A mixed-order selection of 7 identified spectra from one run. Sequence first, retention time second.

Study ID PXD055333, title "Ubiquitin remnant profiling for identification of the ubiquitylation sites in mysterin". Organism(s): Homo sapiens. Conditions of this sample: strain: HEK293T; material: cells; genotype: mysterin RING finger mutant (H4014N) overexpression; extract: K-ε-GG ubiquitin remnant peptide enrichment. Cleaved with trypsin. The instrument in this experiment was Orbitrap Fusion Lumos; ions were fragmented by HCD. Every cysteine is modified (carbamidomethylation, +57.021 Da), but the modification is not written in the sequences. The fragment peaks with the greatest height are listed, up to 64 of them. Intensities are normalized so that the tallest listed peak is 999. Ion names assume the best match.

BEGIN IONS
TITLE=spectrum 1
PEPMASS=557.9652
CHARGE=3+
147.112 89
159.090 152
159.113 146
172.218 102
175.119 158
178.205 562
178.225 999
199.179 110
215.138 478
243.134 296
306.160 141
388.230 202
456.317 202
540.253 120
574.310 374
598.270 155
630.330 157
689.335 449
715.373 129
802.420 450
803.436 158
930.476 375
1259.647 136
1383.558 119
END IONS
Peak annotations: imm. W 159.090, y1 175.119, a2 215.138, b2 243.134, y3 388.230, y4 574.310, y9++ 630.330, y5 689.335, y11++ 715.373, y6 802.420, y7 930.476, y9 1259.647
Interpretation: LEGLSK[GG]QLDWNVR 99%
tR = 67.3 min

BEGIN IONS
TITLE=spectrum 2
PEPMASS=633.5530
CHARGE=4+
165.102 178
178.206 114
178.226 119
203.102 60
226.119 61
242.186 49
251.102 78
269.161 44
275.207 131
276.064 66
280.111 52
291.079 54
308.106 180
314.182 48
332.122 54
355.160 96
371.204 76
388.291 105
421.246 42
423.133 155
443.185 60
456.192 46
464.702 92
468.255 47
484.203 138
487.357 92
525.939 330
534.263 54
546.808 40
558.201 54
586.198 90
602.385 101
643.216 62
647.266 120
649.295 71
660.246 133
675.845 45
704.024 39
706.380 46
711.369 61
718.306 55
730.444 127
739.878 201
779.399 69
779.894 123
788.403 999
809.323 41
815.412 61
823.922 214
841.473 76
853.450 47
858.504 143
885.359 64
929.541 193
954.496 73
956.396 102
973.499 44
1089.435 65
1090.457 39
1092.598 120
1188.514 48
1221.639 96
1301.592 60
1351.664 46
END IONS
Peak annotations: APG internal 226.119, LK internal 242.186, y2 275.207, CD internal 276.064, a2 280.111, b2 308.106, K[GG]A internal 314.182, PGAE internal 355.160, GK[GG]A internal 371.204, y3 388.291, y7-NH3++ 421.246, b3 423.133, b6++ 443.185, GK[GG]AP internal 468.255, PGAEE internal 484.203, y4 487.357, y14+++ 525.939, YGK[GG]A internal 534.263, y9++ 546.808, a4 558.201, b4 586.198, y5 602.385, b5 643.216, b11-NH3++ 647.266, y11++ 675.845, y12++ 711.369, y6 730.444, y13++ 739.878, y14-H2O++ 779.399, y14-NH3++ 779.894, y14++ 788.403, y15-NH3++ 815.412, y15++ 823.922, y7-NH3 841.473, y7 858.504, b6 885.359, y8 929.541, b7 956.396, y17++ 973.499, y9 1092.598, y10 1221.639
Interpretation: FCDYGK[GG]APGAEEYAQQDVLKK 99%
tR = 58.4 min

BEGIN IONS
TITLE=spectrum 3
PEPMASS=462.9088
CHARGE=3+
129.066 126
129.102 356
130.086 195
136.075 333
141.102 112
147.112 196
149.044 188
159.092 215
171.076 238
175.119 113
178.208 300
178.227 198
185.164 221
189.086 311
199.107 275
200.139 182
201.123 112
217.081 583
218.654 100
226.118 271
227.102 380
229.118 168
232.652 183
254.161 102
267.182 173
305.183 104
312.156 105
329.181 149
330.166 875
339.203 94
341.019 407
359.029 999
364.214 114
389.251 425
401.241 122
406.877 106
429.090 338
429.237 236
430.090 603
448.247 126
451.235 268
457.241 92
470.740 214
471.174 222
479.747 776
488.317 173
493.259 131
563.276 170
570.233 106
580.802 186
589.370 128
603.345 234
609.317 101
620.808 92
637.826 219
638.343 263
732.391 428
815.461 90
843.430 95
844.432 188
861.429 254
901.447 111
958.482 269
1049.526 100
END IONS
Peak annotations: y1-H2O 129.102, y1-NH3 130.086, y1 147.112, a2 189.086, b2 217.081, b3-H2O 312.156, b3 330.166, y2 389.251, a4 401.241, b4 429.237, prec-NH3+++ 457.241, y7-H2O++ 470.740, PEED internal 471.174, y7++ 479.747, y3 488.317, y4 603.345, b10++ 620.808, y5 732.391, y6-H2O 843.430, y6 861.429, y7 958.482
Interpretation: TDLVPEEDVK[GG]K 99%
tR = 48.5 min

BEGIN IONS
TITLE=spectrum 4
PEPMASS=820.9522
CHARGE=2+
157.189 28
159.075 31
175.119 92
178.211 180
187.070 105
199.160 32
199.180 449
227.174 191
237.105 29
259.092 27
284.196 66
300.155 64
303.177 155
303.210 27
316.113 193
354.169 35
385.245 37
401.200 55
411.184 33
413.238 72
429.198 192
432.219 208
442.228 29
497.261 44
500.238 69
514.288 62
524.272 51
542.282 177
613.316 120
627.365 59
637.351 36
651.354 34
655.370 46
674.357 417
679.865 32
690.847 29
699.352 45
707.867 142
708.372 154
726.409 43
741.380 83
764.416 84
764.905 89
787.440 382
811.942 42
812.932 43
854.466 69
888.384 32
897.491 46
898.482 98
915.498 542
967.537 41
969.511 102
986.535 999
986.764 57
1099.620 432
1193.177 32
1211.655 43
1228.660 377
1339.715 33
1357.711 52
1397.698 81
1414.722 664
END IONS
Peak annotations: GE-CO internal 159.075, y1 175.119, GE internal 187.070, a2 199.180, b2 227.174, EE internal 259.092, b3 284.196, IGE internal 300.155, y2 303.177, GEE internal 316.113, a4 385.245, b4 413.238, IGEE internal 429.198, y3 432.219, ELAQ internal 442.228, a5 514.288, b5-H2O 524.272, b5 542.282, b6-H2O 637.351, b6 655.370, y4 674.357, y11-NH3++ 699.352, y11++ 707.867, y11++ iso1 708.372, b7 726.409, y12++ 764.416, y5 787.440, prec-H2O++ 811.942, b8 854.466, y6-H2O 897.491, y6 915.498, b9 967.537, y7-NH3 969.511, y7 986.535, y8 1099.620, y9 1228.660, y10 1357.711, y11-NH3 1397.698, y11 1414.722
Interpretation: LIGEELAQLK[GG]EQR 99%
tR = 65.4 min

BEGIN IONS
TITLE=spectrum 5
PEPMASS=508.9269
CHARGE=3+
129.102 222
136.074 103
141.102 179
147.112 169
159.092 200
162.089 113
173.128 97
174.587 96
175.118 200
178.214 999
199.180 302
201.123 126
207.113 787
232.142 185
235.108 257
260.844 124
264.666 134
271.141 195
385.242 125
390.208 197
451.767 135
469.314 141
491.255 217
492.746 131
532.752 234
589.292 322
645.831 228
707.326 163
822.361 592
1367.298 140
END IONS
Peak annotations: y1 175.118, a2 207.113, b2 235.108, y3 390.208, LLK[GG] internal 469.314, y4 491.255, y8++ 532.752, y9++ 589.292, y10++ 645.831, y6 707.326, y7 822.361
Interpretation: SFLLK[GG]DSETSQR 99%
tR = 49.2 min

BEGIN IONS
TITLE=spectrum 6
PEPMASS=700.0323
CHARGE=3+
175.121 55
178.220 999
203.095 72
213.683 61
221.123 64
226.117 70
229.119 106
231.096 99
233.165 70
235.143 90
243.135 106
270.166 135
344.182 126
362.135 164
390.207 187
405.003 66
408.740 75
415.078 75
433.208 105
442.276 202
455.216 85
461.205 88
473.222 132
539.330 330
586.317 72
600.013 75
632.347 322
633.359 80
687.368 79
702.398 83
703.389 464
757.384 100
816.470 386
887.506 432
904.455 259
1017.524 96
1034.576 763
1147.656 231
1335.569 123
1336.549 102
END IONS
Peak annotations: y1 175.121, VE internal 229.119, ET internal 231.096, EL internal 243.135, TEL internal 344.182, b3-H2O 362.135, y3 390.207, y6++ 408.740, b4-H2O 461.205, ETEL internal 473.222, y4 632.347, y5 703.389, y6 816.470, y7 887.506, y8 1034.576, y9 1147.656
Interpretation: ESYVETELIFALAK[GG]TNR 99%
tR = 87.5 min

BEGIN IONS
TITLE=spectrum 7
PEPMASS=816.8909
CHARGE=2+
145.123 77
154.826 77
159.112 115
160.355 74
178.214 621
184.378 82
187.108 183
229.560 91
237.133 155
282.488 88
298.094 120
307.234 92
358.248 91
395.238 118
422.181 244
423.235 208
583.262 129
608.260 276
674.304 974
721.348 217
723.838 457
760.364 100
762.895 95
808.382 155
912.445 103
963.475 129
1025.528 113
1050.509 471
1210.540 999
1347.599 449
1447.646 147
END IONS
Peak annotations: a2 159.112, b2 187.108, VH internal 237.133, HC internal 298.094, a4 395.238, y3 422.181, b4 423.235, b5 583.262, y4 608.260, y9++ 674.304, y5 721.348, y10++ 723.838, prec-NH3++ 808.382, b7 912.445, y6 963.475, b8 1025.528, y7 1050.509, y8 1210.540, y9 1347.599
Interpretation: SVVHCSK[GG]IWSCR 99%
tR = 44.0 min